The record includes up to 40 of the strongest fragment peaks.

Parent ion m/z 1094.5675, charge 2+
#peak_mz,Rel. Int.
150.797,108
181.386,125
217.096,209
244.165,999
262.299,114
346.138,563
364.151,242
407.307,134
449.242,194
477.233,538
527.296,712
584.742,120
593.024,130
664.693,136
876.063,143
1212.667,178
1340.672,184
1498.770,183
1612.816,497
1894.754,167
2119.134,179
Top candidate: FSELVNSAETLLDELPWPK
Reliability: highly likely
PTMs: none
Molecular formula: C101H154N22O32
Share of listed intensity explained: 67%
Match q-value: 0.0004
Measured neutral mass: 2187.120 Da
Ions assigned:
m/z 244.165: y2+
m/z 527.296: y4+
m/z 1498.770: y13+
m/z 1612.816: y14+
m/z 364.151: b3+
m/z 477.233: b4+
m/z 217.096: b2-H2O+
m/z 346.138: b3-H2O+

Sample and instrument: Sample species: Trichoplax sp. H2. Conditions of this sample: material: whole animals. The protease here was trypsin. The instrument in this experiment was Q Exactive; ions were fragmented by HCD.